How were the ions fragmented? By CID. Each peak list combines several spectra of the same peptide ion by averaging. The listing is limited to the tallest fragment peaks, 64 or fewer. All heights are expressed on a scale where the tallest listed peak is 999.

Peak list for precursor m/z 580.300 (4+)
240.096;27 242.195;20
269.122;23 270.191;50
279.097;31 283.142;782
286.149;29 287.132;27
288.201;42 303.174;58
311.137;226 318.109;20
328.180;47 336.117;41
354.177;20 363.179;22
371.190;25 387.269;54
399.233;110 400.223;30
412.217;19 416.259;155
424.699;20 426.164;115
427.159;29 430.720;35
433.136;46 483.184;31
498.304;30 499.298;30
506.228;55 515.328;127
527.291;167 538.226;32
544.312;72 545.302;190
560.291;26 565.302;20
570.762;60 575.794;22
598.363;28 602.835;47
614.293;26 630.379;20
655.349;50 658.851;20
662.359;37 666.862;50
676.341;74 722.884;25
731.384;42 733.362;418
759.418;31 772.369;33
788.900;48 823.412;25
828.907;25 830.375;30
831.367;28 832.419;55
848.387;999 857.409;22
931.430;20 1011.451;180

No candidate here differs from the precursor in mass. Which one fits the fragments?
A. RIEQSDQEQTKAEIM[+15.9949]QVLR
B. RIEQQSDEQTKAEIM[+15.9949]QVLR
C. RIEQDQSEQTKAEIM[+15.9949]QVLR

B: RIEQQSDEQTKAEIM[+15.9949]QVLR.

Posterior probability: 99%
Explained peaks: 242.195 [a2]; 270.191 [b2]; 288.201 [y2]; 328.180 [b5++]; 363.179 [b6-NH3++]; 371.190 [internal-IEQ]; 387.269 [y3]; 399.233 [b3]; 498.304 [y4-NH3]; 499.298 [a4]; 515.328 [y4]; 527.291 [b4]; 575.794 [parent-H2O++++]; 598.363 [y5-CH4SO]; 602.835 [y10++]; 655.349 [b5]; 662.359 [y5]; 666.862 [y11++]; 731.384 [y12++]; 772.369 [b13++]; 788.900 [y13++]; 823.412 [y14-H2O++]; 828.907 [b14++]; 832.419 [y14++]; 857.409 [b7]